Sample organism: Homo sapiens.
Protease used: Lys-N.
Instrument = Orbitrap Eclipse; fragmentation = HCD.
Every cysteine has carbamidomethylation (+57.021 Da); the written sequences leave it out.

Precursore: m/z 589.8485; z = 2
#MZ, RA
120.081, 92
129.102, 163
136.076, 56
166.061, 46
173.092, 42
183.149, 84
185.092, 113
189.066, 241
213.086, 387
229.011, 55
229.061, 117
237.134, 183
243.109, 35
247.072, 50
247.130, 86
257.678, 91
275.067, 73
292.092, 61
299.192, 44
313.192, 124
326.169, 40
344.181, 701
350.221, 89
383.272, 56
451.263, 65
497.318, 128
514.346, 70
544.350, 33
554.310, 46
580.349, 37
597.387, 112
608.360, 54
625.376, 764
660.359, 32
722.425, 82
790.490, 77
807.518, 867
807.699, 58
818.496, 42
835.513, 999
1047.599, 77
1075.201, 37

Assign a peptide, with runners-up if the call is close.
RLINQPLPDL
Match confidence: 99%
Other candidates: none

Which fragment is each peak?
247.130,y2
344.181,y3
554.310,y5
383.272,b3
497.318,b4
625.376,b5
313.192,b5²⁺
722.425,b6
835.513,b7
1047.599,b9
326.169,y3-H2O
608.360,b5-NH3
818.496,b7-NH3
807.518,a7
185.092,int. PD-CO
213.086,int. PD
243.109,int. NQ

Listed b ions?
b3, b4, b5, b6, b7 and b9.

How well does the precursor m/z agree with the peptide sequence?
That is an error of +0.5 ppm, since the calculated m/z is 589.8482.

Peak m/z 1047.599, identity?
Ion: b9. m/z: 1047.599. Corresponds to the first 9 residues (RLINQPLPD), charge 1+.

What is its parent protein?
Microtubule-associated protein 2 (MAP2, P11137), residues 1661 to 1670.